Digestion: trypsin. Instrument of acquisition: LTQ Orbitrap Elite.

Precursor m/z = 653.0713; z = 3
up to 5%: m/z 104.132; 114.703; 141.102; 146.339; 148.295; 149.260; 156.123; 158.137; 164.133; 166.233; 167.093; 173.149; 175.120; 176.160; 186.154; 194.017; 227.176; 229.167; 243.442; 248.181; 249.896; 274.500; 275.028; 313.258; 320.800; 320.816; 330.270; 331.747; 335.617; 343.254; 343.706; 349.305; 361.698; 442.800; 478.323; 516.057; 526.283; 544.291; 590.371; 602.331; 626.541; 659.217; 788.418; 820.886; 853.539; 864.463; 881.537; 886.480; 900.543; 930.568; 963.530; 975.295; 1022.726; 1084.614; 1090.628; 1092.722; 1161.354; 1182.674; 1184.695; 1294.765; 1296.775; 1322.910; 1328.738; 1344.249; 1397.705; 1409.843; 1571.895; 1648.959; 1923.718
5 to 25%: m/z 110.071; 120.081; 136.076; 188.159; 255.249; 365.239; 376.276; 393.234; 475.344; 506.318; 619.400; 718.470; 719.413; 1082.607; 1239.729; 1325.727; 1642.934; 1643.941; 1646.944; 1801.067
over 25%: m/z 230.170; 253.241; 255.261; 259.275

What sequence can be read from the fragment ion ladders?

Precursor: m/z 653.0713; charge: 3+; neutral mass: 1956.192 Da.

Series: y; read from: C-terminus; start: water plus a proton (19.018):
y1 376.276: +357.258 = K(+229.16)
y2 475.344: +99.068 = V
y3 590.371: +115.027 = D
y4 719.413: +129.042 = E
y6 1239.729: +520.316 = a gap that fits K(+229.16) + Y (order open)
Delta mass, final y ion to intact peptide (MH+): 717.47 = a gap that fits K(+229.16) + M, after taking off the terminal +229.16 (order open)

b series, read from the N-terminus, starting from a proton (1.007):
b1 393.234: +392.227 = Y with the terminal +229.16
b2 506.318: +113.084 = L/I
b3 619.400: +113.082 = L/I
b4 718.470: +99.070 = V
b5 881.537: +163.067 = Y

Across the two ladders, b 881.537 to the complement of y 719.413: 357.26 = K(+229.16)

Result: (tmt)-YLLVYK(tmt)EDVK(tmt), 1956.190 Da (calculated). Telling L from I takes more than these masses.

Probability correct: 0.99
Ions assigned:
* 376.276 = y1
* 475.344 = y2
* 590.371 = y3
* 719.413 = y4
* 1239.729 = y6
* 393.234 = b1
* 506.318 = b2
* 619.400 = b3
* 718.470 = b4
* 881.537 = b5
* 365.239 = a1
* 478.323 = a2
* 853.539 = a5
* 136.076 = Imm-Y
* 230.170 = whole tag